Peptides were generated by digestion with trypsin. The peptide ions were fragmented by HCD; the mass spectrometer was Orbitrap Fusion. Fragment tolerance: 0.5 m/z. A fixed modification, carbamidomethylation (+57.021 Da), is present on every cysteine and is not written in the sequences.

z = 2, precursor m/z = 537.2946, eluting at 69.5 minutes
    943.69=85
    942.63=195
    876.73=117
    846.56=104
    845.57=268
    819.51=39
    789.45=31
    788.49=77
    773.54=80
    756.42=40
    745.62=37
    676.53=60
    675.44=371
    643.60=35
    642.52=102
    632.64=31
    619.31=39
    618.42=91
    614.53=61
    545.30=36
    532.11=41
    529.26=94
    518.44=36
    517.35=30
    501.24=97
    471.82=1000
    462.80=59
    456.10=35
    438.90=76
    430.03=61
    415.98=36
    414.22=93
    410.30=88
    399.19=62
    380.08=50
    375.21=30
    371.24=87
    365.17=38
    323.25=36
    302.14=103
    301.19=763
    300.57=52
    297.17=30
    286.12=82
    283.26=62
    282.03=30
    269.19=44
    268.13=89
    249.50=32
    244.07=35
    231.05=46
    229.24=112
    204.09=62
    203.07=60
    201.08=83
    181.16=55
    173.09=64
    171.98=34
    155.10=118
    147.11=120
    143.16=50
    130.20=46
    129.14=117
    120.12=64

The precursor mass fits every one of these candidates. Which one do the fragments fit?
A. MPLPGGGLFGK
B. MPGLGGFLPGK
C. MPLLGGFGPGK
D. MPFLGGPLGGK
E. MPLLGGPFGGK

Chosen: B (MPGLGGFLPGK). Matched fragment ions of the b and y series: 7 for A, 15 for B, 10 for C, 6 for D and 8 for E.

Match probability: 0.99
Fragment annotation:
- y1+, 147.11
- y2+, 204.09
- y3+, 301.19
- y4+, 414.22
- y6+, 618.42
- y7+, 675.44
- y8+, 788.49
- y9+, 845.57
- y10+, 942.63
- y10++, 471.82
- b2+, 229.24
- b3+, 286.12
- b4+, 399.19
- b8+, 773.54
- y1-H2O+, 129.14
- y3-H2O+, 283.26
- b3-H2O+, 268.13
- b7-H2O+, 642.52
- a2+, 201.08
- a4+, 371.24
- immonium F, 120.12
- y6+ M+1, 619.31
- b7-H2O+ M+1, 643.60
- y7+ M+1, 676.53
- y8+ M+1, 789.45
- y9+ M+1, 846.56
- y10+ M+1, 943.69